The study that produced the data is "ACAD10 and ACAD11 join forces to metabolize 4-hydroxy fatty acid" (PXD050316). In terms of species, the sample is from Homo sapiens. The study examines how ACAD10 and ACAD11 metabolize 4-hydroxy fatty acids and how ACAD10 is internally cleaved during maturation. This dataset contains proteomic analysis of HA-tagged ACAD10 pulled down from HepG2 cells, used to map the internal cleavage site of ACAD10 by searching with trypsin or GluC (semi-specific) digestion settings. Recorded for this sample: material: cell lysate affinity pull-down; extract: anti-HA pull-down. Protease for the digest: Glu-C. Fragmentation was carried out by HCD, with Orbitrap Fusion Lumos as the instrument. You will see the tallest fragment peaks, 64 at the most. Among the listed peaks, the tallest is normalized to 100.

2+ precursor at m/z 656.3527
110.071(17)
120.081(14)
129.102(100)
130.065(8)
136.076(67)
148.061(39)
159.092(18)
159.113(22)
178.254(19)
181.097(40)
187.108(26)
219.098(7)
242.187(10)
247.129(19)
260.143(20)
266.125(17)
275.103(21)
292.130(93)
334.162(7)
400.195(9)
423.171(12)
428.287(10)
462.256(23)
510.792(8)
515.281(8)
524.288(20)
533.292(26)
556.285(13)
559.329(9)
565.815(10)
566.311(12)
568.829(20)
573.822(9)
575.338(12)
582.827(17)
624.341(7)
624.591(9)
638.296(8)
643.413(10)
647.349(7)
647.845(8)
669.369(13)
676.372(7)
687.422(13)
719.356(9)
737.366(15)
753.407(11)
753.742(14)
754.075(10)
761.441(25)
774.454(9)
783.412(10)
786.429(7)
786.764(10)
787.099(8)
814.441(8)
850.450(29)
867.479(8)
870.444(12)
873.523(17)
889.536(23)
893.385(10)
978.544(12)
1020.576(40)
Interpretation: YQMKSVLKSVE
Reliability: 0.99
Molecular formula: C58H98N14O18S; Calculated mass: 1310.6904 Da; Error: +0.3 ppm; Cleavages seen: 9 of 10; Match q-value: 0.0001; Taxon: Homo sapiens; Order not shown by the fragments: Y1-Q2
Peak annotations:
136.076,imm Y
148.061,y1
159.113,internal-SV-28
187.108,internal-SV
242.187,internal-LK
247.129,y2
260.143,internal-MK
275.103,b2-17
292.130,b2
334.162,y3
423.171,b3
428.287,internal-KSVL
462.256,y4
510.792,y9^2+
524.288,b9-18^2+
533.292,b9^2+
565.815,y10-18^2+
566.311,y10-17^2+
573.822,b10-18^2+
575.338,y5
582.827,b10^2+
638.296,b5
647.349,precursor-18^2+
647.845,precursor-17^2+
719.356,b6-18
737.366,b6
761.441,y7
850.450,b7
889.536,y8
978.544,b8
1020.576,y9